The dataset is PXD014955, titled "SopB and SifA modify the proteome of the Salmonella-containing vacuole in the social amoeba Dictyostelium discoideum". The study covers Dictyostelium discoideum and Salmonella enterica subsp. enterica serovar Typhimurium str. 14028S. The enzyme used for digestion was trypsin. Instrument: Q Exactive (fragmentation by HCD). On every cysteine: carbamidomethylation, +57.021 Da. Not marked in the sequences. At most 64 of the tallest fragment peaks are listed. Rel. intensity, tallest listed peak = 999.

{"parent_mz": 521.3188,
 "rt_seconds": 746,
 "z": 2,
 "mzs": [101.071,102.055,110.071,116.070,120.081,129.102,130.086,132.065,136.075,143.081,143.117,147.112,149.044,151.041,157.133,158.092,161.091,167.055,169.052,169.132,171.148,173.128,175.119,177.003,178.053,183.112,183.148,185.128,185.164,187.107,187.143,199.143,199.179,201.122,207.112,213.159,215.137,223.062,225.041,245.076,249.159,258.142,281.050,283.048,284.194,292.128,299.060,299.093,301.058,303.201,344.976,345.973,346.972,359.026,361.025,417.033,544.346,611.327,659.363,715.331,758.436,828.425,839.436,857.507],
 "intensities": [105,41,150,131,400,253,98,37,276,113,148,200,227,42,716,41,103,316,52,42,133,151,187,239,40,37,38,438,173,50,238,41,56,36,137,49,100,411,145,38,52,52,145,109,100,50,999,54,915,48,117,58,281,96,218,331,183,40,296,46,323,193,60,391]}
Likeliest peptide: AIVVDIQGVK
Confidence in the match: very strong, 99%
Not ruled out: -
Mods: none
Chemical formula: C47H84N12O14
Monoisotopic mass: 1040.6230 Da
Bond coverage: 6 of 9
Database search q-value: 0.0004
Protein match: Alpha-protein kinase vwkA (vwkA, Q6B9X6)
Organism: Dictyostelium discoideum
Observed mass: 1040.623 Da
Residues whose order the peaks leave open: A1-I2, I6-Q7, G8-V9
Assigned peaks:
- 101.07: Q immonium
- 129.10: y1-H2O
- 130.09: y1-NH3
- 147.11: y1
- 157.13: a2
- 185.13: b2
- 284.19: b3
- 303.20: y3
- 544.35: y5
- 659.36: y6
- 758.44: y7
- 857.51: y8